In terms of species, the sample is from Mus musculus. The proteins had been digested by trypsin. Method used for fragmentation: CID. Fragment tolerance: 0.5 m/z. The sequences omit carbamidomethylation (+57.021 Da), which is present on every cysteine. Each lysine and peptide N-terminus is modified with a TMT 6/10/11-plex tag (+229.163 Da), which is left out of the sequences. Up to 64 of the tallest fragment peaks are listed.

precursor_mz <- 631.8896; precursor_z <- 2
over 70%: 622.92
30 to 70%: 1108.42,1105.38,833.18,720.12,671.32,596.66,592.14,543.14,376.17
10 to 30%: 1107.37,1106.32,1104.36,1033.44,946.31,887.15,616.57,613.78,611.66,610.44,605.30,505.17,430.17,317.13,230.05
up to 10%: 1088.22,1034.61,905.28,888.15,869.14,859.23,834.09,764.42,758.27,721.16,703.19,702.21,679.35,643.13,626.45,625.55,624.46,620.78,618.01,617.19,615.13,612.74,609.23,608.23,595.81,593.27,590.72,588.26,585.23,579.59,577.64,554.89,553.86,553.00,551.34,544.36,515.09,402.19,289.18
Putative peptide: SLLQSEK
Match probability: 98%
PTMs: only the fixed ones | Molecular formula: C50[13C]8H101N11[15N]2O17 | Monoisotopic mass: 1261.7647 Da | Precursor error: -0.1 ppm | Matched intensity: 52% | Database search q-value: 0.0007 | Source protein: A kinase anchor protein 11 (Akap11, E9Q777) | Order taken from the database: none
Peak labels: {"y1": 376.17, "y2": 505.17, "y3": 592.14, "y4": 720.12, "y5": 833.18, "y6": 946.31, "b1": 317.13, "b2": 430.17, "b3": 543.14, "b4": 671.32, "b5": 758.27, "b6": 887.15, "y4-H2O": 702.21, "y4-NH3": 703.19, "a1": 289.18, "a2": 402.19, "a3": 515.09, "precursor-H2O²⁺": 622.92, "y3+i": 593.27, "y4+i": 721.16, "y5+i": 834.09, "b6+i": 888.15}